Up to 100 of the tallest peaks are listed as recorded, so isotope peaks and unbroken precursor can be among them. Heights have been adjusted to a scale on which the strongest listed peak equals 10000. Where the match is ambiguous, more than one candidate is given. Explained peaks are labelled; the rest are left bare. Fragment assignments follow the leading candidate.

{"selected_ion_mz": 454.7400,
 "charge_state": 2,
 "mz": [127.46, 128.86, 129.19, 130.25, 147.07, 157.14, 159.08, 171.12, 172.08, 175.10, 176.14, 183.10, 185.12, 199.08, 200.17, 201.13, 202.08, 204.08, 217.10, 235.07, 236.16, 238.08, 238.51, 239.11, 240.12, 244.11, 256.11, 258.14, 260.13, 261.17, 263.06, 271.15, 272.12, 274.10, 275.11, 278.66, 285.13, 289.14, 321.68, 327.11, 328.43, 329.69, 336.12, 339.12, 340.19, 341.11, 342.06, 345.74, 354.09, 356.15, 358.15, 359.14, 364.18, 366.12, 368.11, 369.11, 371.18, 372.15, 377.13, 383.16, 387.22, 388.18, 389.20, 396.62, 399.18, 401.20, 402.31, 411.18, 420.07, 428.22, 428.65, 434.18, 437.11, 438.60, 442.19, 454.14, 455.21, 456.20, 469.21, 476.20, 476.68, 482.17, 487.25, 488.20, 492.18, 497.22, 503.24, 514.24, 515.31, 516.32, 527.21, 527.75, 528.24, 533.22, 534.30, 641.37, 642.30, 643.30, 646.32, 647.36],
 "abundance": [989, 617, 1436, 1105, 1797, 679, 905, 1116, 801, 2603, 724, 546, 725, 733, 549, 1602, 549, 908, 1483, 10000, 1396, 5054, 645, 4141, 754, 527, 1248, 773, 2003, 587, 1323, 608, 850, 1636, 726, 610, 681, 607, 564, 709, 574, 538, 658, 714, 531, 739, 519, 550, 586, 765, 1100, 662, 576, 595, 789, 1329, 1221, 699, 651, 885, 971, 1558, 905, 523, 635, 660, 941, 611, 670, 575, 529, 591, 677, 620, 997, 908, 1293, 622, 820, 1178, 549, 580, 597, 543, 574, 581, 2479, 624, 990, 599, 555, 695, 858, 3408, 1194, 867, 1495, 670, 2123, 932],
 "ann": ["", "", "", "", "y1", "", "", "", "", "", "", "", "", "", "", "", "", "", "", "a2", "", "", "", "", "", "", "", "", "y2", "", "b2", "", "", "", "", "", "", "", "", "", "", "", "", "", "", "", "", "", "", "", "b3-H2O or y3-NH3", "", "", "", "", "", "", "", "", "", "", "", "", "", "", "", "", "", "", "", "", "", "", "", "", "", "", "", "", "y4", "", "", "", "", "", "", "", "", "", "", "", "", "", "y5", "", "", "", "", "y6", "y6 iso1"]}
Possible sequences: {"DFLGTDLK": "almost certain"}
Calculated mass: 907.4651 Da; Intensity explained: 22%; Cleavages seen: 5 of 7; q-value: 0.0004; Source protein: Peptidoglycan-binding domain 1 (Tery_4350, Q10WN2); Position in protein: 5-12; Precursor neutral mass: 907.465 Da

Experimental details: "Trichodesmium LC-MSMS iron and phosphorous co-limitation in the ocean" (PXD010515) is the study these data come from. The sample was sourced from Trichodesmium erythraeum IMS101. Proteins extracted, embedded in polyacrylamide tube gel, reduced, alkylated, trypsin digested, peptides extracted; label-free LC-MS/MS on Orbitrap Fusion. Protease for the digest: trypsin. These spectra were measured on Orbitrap Fusion. Fragments were measured at unit resolution, so match them within 0.5 m/z.